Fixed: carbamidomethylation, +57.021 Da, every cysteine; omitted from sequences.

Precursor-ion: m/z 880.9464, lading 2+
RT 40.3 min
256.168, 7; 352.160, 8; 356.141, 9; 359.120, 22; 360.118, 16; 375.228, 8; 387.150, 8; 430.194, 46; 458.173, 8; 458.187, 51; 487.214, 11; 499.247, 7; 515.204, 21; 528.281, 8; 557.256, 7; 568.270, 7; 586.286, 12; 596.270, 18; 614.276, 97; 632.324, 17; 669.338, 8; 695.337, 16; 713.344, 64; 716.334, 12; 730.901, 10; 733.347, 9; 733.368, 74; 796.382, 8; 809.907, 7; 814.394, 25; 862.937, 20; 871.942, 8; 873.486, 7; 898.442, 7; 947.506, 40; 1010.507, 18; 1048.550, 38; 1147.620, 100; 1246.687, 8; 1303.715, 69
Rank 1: DADGVGVVTTITEQDLK 99%
Elemental formula: C74H125N19O30
Monoisotopic mass: 1759.8840 Da
Precursor mass error: -3.3 ppm
Cleavages seen: 9 of 16
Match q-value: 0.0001
Protein's organism: Caulobacter vibrioides
Residues the ladder does not order: D1-G4, T10-I11, E13-Q14, D15-K17
Annotated peaks: y(10) 1147.620, b(7) 614.276, y(6) 733.368, y(12) 1303.715, b(8) 713.344, b(5) 458.187, a(5) 430.194, y(8) 947.506, y(9) 1048.550, b(9) 814.394, b(4) 359.120, b(6) 515.204, b(11)-H2O 1010.507, b(7)-H2O 596.270, y(5) 632.324, b(8)-H2O 695.337, a(7) 586.286, a(6) 487.214, y(3) 375.228, y(11) 1246.687, precursor-H2O++ 871.942, b(9)-H2O 796.382, internal VGV 256.168

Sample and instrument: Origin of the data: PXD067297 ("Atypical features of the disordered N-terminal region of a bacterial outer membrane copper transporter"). This one is from Caulobacter vibrioides NA1000. Conditions of this sample: strain: NA1000; medium: PYE. Peptides were produced with trypsin as the protease. Mass spectrometer: timsTOF Pro.